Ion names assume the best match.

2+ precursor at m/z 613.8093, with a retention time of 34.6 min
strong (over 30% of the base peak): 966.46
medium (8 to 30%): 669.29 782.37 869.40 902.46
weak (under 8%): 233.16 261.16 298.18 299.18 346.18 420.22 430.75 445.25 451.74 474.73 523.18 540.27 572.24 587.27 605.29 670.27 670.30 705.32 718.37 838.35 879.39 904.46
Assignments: y4 = 572.24 | y5 +P = 669.29 | y6 +L = 782.37 | y7 +S = 869.40 | y8 +P = 966.46 | y9(2+) +I = 540.27 | b2 +FI = 261.16 | b4 +PS = 445.25 | y8-CH4SO = 902.46 | y8-H2O(2+) = 474.73 | a2 = 233.16 | precursor-NH3(2+) = 605.29 | int IPS = 298.18 | int PYM[Oxidation]D = 523.18
Peptide candidates:
  FIPSLPYM[Oxidation]DK [0.99]
Modified residues: oxidation on M8 | Formula: C58H87N11O16S | Calculated mass: 1225.6053 Da | Explained intensity: 88% | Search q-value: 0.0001 | Precursor neutral mass: 1225.604 Da

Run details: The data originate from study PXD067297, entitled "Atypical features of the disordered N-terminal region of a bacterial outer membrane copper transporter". Species of origin: Caulobacter vibrioides NA1000. Sample details: strain: NA1000; medium: PYE. The digesting enzyme was trypsin. Note that the instrument was timsTOF Pro.